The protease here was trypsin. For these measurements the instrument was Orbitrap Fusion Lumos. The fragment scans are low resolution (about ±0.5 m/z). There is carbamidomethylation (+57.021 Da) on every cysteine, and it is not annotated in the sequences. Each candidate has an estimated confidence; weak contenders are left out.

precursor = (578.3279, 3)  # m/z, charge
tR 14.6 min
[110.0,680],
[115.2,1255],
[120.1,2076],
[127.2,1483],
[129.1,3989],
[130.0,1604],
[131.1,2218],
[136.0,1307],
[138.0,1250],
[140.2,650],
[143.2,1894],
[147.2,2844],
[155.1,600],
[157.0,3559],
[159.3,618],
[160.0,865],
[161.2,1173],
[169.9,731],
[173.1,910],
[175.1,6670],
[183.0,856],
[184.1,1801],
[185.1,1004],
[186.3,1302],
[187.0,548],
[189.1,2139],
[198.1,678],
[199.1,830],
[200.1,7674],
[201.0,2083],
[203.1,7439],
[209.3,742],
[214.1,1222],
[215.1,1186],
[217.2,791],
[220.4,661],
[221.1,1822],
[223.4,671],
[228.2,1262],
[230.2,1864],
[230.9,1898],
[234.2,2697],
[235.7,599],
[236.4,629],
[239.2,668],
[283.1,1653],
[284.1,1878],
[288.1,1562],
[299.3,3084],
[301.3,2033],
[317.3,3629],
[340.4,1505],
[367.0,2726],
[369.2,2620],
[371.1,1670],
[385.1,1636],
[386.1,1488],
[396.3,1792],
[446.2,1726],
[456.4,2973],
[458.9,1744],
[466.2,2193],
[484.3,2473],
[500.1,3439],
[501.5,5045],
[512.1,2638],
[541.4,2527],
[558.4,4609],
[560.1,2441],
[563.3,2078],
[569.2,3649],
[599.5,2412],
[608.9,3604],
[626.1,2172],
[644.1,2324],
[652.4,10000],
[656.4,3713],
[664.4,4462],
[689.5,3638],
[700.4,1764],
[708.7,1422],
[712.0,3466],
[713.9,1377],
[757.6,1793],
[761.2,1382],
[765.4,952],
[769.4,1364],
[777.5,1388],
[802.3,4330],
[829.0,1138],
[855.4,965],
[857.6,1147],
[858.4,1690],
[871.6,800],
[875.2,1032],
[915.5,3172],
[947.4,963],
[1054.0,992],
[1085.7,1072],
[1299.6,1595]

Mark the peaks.
652.4 is y12(2+); 203.1 is b2; 175.1 is a2; 558.4 is y10(2+); 802.3 is y7; 129.1 is y1-18; 689.5 is y6; 317.3 is b3; 608.9 is y11(2+); 915.5 is y8; 147.2 is y1; 234.2 is y2; 466.2 is b9(2+); 446.2 is y4; 217.2 is y2-17; 159.3 is b3(2+)

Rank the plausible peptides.
- SDNISTISILKDVLSK	0.99